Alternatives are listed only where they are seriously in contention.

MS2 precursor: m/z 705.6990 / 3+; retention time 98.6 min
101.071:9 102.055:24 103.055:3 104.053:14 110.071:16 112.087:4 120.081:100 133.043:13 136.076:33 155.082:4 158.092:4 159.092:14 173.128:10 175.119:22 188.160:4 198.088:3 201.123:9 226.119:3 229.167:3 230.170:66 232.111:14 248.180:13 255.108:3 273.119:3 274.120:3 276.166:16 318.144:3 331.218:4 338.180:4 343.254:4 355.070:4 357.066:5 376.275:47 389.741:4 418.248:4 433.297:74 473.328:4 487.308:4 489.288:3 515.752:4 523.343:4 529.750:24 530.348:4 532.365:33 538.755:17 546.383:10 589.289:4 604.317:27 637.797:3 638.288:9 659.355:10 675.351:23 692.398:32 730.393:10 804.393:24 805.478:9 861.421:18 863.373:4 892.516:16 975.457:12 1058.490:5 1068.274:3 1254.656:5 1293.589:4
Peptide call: (tmt)-TSADAEGNTFSIC(cam)VGK(tmt), secure, 99%
Modifications: a TMT 6/10/11-plex tag on the N-terminus, carbamidomethylation on C13 and a TMT 6/10/11-plex tag on K16 | Chemical formula: C84[13C]8H149N21[15N]2O31S | Error: +1.5 ppm | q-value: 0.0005 | Source protein: Profilin (pfn1, A0A669DI28) | Position in protein: 92-107 | Order not shown by the fragments: T9-F10
Interpreted peaks: 376.275 (y1), 433.297 (y2), 532.365 (y3), 692.398 (y4), 805.478 (y5), 892.516 (y6), 1254.656 (y9), 331.218 (b1), 418.248 (b2), 489.288 (b3), 604.317 (b4), 675.351 (b5), 804.393 (b6), 861.421 (b7), 975.457 (b8), 1058.490 (b9-18), 1293.589 (b11-17), 173.128 (internal-SI-28), 201.123 (internal-SI), 255.108 (internal-GNT-18), 273.119 (internal-GNT), 274.120 (internal-IC(cam)), 102.055 (imm(E)), 120.081 (imm(F)), 133.043 (imm(C(cam))), 230.170 (cleaved tag)

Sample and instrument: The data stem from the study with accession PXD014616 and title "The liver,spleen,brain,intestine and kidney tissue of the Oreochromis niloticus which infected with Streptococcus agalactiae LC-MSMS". Organism of origin: Oreochromis niloticus niloticus. Experimental condition: fraction: 10. The protease used was trypsin. Fragmentation by HCD; spectra measured on Q Exactive.